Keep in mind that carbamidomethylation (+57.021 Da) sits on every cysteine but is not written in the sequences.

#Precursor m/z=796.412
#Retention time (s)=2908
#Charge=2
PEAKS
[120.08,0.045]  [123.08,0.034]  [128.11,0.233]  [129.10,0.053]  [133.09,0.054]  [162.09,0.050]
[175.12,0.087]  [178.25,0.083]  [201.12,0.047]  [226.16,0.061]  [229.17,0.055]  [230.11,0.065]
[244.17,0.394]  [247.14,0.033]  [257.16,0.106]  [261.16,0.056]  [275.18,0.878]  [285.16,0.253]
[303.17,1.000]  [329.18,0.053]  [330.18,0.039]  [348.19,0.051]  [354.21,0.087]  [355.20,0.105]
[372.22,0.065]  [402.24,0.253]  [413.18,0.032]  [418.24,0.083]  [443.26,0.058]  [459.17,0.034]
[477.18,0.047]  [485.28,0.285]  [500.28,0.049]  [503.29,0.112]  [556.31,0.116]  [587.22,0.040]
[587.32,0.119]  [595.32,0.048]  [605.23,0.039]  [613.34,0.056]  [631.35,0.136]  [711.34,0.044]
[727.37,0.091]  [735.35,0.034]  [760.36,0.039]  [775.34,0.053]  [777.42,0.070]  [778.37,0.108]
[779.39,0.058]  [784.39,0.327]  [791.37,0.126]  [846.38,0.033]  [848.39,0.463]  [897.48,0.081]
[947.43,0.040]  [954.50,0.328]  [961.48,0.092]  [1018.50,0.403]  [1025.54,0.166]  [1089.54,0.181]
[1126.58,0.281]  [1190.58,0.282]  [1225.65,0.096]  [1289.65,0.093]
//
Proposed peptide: (+42.01)-LFVTAGLGGM(+15.99)SGAQPK - 0.85 / none of these - 0.15
Chemical formula: C70H114N18O22S | Backbone bonds with an ion: 12 of 15 | From protein: Urocanate hydratase (hutU, A0A2A6EE48) | Position in protein: 242-257 | Observed mass: 1590.809 Da
Annotated peaks: [(244.17, "y2"), (372.22, "y3"), (443.26, "y4"), (500.28, "y5"), (587.32, "y6"), (791.37, "y8"), (848.39, "y9"), (961.48, "y10"), (1018.50, "y11"), (1089.54, "y12"), (1190.58, "y13"), (1289.65, "y14"), (303.17, "b2"), (402.24, "b3"), (503.29, "b4"), (631.35, "b6"), (129.10, "y1-H2O"), (226.16, "y2-H2O"), (354.21, "y3-H2O"), (355.20, "y3-NH3"), (727.37, "y8-CH4SO"), (784.39, "y9-CH4SO"), (897.48, "y10-CH4SO"), (954.50, "y11-CH4SO"), (1025.54, "y12-CH4SO"), (1126.58, "y13-CH4SO"), (1225.65, "y14-CH4SO"), (285.16, "b2-H2O"), (485.28, "b4-H2O"), (556.31, "b5-H2O"), (613.34, "b6-H2O"), (128.11, "a1"), (275.18, "a2"), (201.12, "int. VT"), (230.11, "int. TAG"), (247.14, "int. FV"), (329.18, "int. VTAG"), (330.18, "int. FVT-H2O"), (348.19, "int. FVT"), (120.08, "imm(F)")]

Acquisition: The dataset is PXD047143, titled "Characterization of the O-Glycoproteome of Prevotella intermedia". Species of origin: Prevotella intermedia ATCC 25611 = DSM 20706. The sample: strain: ATCC 25611. The proteins had been digested by trypsin. Instrument of acquisition: Orbitrap Fusion Lumos.